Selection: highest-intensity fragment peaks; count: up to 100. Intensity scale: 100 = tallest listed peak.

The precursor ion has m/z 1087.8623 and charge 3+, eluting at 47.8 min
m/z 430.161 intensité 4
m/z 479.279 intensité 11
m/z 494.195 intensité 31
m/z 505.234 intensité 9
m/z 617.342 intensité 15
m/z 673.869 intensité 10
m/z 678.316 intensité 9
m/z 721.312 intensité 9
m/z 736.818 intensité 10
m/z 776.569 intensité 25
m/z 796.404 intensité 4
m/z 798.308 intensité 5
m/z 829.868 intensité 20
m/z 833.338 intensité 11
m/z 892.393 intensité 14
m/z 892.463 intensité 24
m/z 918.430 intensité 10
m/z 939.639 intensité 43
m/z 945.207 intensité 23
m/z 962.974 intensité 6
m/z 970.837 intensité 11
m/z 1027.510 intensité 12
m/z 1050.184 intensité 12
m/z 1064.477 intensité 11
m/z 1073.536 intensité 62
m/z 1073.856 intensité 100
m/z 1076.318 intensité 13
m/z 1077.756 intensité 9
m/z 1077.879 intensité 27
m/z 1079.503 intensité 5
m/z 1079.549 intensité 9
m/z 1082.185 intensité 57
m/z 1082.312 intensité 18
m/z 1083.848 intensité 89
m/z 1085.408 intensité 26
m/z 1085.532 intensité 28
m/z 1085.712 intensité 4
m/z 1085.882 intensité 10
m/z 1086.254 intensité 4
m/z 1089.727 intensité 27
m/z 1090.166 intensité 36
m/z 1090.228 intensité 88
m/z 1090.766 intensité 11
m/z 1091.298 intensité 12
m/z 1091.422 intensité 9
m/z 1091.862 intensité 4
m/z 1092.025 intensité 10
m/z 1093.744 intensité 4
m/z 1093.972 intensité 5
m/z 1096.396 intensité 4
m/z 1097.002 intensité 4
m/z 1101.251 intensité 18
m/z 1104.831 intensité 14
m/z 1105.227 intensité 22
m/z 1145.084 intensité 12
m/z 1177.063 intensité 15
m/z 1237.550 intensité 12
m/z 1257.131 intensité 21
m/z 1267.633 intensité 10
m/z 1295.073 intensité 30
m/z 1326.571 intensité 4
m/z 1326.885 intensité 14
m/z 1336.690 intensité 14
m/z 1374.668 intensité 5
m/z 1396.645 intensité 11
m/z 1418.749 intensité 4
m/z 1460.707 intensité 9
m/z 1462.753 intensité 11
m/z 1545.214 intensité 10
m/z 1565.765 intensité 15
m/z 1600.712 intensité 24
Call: not identified

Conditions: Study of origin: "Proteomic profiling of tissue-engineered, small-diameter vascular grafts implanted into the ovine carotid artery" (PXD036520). Sample species: Ovis aries. The peptides result from digestion with trypsin. The instrument was timsTOF Pro.